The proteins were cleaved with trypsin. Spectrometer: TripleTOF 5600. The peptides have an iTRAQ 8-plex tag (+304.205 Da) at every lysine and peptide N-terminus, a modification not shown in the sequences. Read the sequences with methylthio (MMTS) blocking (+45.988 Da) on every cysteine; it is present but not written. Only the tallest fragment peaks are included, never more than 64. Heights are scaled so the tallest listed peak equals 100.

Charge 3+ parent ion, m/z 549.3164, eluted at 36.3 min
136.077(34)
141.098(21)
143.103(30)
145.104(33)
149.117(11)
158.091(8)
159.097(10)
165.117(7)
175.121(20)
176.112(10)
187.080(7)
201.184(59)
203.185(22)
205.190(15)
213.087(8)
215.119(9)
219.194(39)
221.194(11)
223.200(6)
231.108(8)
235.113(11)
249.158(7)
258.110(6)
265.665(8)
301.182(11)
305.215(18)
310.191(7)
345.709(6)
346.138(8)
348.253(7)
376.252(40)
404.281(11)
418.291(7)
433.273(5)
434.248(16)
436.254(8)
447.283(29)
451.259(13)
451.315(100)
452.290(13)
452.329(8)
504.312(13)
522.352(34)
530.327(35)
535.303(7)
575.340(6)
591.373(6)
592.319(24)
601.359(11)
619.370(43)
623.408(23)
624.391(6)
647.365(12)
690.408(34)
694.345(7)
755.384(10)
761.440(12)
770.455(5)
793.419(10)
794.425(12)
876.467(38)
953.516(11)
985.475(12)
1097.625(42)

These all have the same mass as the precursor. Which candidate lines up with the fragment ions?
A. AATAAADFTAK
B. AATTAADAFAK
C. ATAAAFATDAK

Answer: A (AATAAADFTAK).

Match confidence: near certain
Fragment matches: 348.253 [a1], 376.252 [b1], 434.248 [y5-H2O 2+], 447.283 [b2], 451.315 [y1], 522.352 [y2], 530.327 [b3-H2O], 591.373 [a4], 601.359 [b4-H2O], 619.370 [b4], 623.408 [y3], 690.408 [b5], 761.440 [b6], 770.455 [y4], 876.467 [b7]